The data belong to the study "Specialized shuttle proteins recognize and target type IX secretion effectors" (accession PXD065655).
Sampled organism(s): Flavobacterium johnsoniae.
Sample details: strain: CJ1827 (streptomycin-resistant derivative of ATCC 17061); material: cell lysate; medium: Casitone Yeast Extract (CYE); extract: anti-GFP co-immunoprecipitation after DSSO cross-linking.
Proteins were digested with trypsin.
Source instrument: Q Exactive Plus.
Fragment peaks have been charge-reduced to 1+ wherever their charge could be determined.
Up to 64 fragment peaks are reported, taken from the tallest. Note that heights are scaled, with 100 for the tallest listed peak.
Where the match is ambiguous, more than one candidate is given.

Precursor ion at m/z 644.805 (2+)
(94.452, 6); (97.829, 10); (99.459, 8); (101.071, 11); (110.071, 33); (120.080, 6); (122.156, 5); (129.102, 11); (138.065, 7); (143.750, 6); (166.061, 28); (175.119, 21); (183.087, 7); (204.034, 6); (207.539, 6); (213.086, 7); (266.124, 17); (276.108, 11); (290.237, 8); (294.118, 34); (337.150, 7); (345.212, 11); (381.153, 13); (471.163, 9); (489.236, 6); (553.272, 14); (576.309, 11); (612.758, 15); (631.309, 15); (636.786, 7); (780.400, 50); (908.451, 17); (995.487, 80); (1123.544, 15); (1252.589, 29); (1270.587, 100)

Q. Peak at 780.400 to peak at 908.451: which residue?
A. A residue mass of 128.059, that of glutamine (Q), matches the observed gap of 128.051.

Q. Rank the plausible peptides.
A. (+27.99)-HQSQGFGSTGVR
Confidence: 0.90
Next best: none

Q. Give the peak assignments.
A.
* 101.071 = imm. Q
* 110.071 = imm. H
* 120.080 = imm. F
* 138.065 = a1
* 166.061 = b1
* 175.119 = y1
* 266.124 = a2
* 276.108 = b2-18
* 294.118 = b2
* 381.153 = b3
* 489.236 = y10-18^2+
* 553.272 = y11-18^2+
* 576.309 = y6
* 780.400 = y8
* 908.451 = y9
* 995.487 = y10
* 1123.544 = y11

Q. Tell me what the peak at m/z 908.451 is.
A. What appears at m/z 908.451 is y9, namely the last 9 residues (QGFGSTGVR), charge 1+.

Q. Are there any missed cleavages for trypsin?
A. There are none.

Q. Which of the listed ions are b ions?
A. b1, b2 and b3.